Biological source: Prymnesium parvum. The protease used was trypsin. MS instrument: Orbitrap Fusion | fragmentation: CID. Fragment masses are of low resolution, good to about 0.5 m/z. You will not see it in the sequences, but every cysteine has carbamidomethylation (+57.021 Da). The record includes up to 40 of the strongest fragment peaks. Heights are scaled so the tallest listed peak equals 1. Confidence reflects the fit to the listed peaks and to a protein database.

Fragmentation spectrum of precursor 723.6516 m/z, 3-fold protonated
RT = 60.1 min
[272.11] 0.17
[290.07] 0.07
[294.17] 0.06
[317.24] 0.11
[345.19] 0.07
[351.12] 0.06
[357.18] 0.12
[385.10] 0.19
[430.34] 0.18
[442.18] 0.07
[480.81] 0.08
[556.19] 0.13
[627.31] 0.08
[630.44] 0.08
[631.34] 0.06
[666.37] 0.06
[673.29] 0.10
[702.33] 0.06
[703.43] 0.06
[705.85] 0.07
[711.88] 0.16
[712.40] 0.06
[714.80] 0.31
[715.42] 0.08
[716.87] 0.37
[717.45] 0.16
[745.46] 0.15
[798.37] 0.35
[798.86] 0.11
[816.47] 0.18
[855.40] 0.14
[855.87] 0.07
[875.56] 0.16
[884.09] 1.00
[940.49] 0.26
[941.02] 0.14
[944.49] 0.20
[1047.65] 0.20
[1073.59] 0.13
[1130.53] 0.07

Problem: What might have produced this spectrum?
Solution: ECIGNYSADAQKEDQDLGR [near certain, 99%]

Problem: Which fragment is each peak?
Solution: b2-H2O at 272.11, b2 at 290.07, y3 at 345.19, b3-H2O at 385.10, y8++ at 480.81, b5-H2O at 556.19, y17+++ at 627.31, y12++ at 673.29, y6 at 703.43, y13++ at 716.87, y14++ at 798.37, y15++ or b15++ at 855.40, y16++ at 884.09, y17++ at 940.49

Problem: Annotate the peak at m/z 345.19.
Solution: The ion y3 gives the peak at m/z 345.19; it corresponds to the last 3 residues (LGR), charge 1+.

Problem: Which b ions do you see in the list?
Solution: b2.

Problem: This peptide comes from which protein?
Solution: EFHB C-terminal EF-hand domain-containing protein (AB1Y20_023130, A0AB34JDV2), residues 284 to 302.